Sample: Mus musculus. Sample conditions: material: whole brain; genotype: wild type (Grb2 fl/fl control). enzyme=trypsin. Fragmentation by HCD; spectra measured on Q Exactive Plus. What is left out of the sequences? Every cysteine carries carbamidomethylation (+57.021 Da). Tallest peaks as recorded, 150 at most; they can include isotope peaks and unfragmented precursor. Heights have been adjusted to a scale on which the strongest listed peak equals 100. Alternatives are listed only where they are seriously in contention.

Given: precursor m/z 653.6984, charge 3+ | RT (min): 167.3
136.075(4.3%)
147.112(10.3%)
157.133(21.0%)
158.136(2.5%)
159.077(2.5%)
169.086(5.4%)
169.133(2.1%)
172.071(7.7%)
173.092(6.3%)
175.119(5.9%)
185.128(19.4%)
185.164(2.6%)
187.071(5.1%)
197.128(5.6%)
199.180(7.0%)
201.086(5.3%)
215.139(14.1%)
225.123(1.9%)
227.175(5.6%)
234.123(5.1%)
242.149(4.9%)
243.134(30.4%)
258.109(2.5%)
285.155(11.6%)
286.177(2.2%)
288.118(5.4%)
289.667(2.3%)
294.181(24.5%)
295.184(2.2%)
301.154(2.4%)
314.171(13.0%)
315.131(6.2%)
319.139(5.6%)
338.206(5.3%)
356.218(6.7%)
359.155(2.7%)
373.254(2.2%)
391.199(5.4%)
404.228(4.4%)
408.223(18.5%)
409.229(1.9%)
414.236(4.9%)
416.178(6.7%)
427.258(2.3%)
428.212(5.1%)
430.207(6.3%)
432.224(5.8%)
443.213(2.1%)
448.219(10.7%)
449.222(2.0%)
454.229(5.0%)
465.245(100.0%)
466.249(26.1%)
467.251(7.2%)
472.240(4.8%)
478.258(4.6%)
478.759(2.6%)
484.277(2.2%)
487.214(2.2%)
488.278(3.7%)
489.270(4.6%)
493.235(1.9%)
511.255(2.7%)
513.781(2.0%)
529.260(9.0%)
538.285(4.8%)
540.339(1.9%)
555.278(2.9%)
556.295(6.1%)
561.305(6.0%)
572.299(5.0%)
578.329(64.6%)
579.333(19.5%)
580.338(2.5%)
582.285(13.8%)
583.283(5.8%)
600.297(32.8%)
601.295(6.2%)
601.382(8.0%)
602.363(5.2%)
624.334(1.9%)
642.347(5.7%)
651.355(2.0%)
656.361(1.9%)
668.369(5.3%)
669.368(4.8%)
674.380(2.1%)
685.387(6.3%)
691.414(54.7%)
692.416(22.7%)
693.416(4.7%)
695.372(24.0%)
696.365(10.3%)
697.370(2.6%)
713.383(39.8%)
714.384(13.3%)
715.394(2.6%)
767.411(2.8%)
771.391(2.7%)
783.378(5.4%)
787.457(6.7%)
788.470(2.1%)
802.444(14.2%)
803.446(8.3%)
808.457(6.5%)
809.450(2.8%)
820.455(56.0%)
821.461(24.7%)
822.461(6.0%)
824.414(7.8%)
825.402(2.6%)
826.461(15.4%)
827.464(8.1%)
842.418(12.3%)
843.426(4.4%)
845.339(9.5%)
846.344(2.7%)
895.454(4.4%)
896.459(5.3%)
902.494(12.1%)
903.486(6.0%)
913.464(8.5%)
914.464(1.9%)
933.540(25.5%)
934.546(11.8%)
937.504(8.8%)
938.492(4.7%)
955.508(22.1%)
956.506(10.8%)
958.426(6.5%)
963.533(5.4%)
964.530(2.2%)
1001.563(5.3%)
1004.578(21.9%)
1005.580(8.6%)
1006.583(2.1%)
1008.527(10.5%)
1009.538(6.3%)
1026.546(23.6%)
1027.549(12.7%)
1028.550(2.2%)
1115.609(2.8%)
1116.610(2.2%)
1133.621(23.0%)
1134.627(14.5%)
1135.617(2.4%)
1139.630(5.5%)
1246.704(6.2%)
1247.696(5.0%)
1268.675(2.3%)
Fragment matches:
147.112 → y1
157.133 → a2
158.136 → a2 M+1
159.077 → int. TG
172.071 → int. GN
173.092 → int. AT
185.128 → b2
187.071 → int. GE
199.180 → int. LL-CO
201.086 → int. EA
215.139 → int. LE-CO
225.123 → int. LE-H2O
227.175 → int. LL
242.149 → int. QL
243.134 → int. LE
258.109 → int. EQ
285.155 → int. LGN
286.177 → b3
288.118 → int. TGE
289.667 → y5(2+)
294.181 → y2
295.184 → y2 M+1
314.171 → int. LEA
315.131 → int. GEQ
319.139 → int. GNF
338.206 → int. LLE-H2O
356.218 → int. LLE
359.155 → int. ATGE
391.199 → y3-NH3
408.223 → y3
409.229 → y3 M+1
416.178 → int. TGEQ
427.258 → int. LLEA
428.212 → int. GEQL
432.224 → int. LGNF
443.213 → int. EALE
448.219 → y4-NH3
449.222 → y4-NH3 M+1
454.229 → b5-H2O
465.245 → y4
466.249 → y4 M+1
467.251 → y4 M+2
472.240 → b5
484.277 → int. EQLL
561.305 → y5-NH3
572.299 → a6
578.329 → y5
579.333 → y5 M+1
580.338 → y5 M+2
582.285 → b6-H2O
583.283 → b6-H2O M+1
600.297 → b6
674.380 → y6-NH3
685.387 → a7
691.414 → y6
692.416 → y6 M+1
693.416 → y6 M+2
695.372 → b7-H2O
713.383 → b7
714.384 → b7 M+1
715.394 → b7 M+2
802.444 → y7-H2O
803.446 → y7-H2O M+1
808.457 → b8-H2O
820.455 → y7
821.461 → y7 M+1
822.461 → y7 M+2
826.461 → b8
827.464 → b8 M+1
933.540 → y8
934.546 → y8 M+1
937.504 → b9-H2O
955.508 → b9
956.506 → b9 M+1
1004.578 → y9
1005.580 → y9 M+1
1006.583 → y9 M+2
1008.527 → b10-H2O
1009.538 → b10-H2O M+1
1026.546 → b10
1027.549 → b10 M+1
1028.550 → b10 M+2
1115.609 → y10-H2O
1116.610 → y10-H2O M+1
1133.621 → y10
1134.627 → y10 M+1
1139.630 → b11
1246.704 → y11
1268.675 → b12
Match: IATGEQLLEALELLGNFK [very strong, 99%]
Modifications: none; Chemical formula: C89H147N21O28; Calculated monoisotopic mass: 1958.0724 Da; Precursor error: +0.5 ppm; Share of listed intensity explained: 80%; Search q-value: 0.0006; Neutral mass: 1958.073 Da